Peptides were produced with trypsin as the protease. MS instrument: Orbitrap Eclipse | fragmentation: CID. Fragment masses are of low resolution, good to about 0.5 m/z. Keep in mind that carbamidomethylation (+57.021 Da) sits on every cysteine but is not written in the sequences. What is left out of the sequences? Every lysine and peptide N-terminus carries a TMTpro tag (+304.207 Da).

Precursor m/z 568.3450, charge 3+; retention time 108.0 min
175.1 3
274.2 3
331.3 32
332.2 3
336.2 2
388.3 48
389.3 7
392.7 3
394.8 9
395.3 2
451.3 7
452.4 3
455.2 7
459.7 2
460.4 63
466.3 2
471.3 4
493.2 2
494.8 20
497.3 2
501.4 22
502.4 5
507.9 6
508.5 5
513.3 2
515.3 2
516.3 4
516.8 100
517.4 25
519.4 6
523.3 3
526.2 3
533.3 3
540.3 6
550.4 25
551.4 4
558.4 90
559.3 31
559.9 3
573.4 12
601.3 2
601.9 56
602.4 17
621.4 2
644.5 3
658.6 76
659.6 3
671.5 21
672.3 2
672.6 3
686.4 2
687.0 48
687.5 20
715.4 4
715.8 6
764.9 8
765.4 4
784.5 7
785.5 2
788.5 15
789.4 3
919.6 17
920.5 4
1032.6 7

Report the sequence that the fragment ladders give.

The precursor appears at m/z 568.3450 with charge 3+; its neutral mass is 1702.013 Da.

Series: y; read from: C-terminus; start: water plus a proton (19.018):
y1 175.1: +156.1 = R
y2 274.2: +99.1 = V
y3 331.3: +57.1 = G
y4 388.3: +57.0 = G
y5 501.4: +113.1 = L/I
y6 558.4: +57.0 = G
y7 671.5: +113.1 = L/I
y8 784.5: +113.0 = L/I
From the last y ion to the intact peptide (MH+): 918.5 = a gap (residues unknown)

In the b series, reading runs from the N-terminus and begins at a proton (1.007):
b? 788.5: +787.5 = a gap (residues unknown)
b? 919.6: +131.1 = M
b? 1032.6: +113.0 = L/I

That gives <787.5>MLLGLGGVR; these steps do not settle the rest. Any L could be I.

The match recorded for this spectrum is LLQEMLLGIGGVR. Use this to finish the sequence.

(tmtpro)-LLQE weighs 787.476, for the gap of 787.5.
Whole peptide: calculated 1702.014 Da, measured 1702.013.

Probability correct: 0.99
Assigned peaks:
  175.1 y(1)
  274.2 y(2)
  331.3 y(3)
  388.3 y(4)
  501.4 y(5)
  558.4 y(6)
  671.5 y(7)
  336.2 y(7)++
  784.5 y(8)
  788.5 b(4)
  394.8 b(4)++
  919.6 b(5)
  460.4 b(5)++
  1032.6 b(6)
  516.8 b(6)++
  573.4 b(7)++
  601.9 b(8)++
  658.6 b(9)++
  687.0 b(10)++
  764.9 b(12)++
  389.3 y(4) M+1
  502.4 y(5) M+1
  559.3 y(6) M+1
  785.5 y(8) M+1
  789.4 b(4) M+1
  920.5 b(5) M+1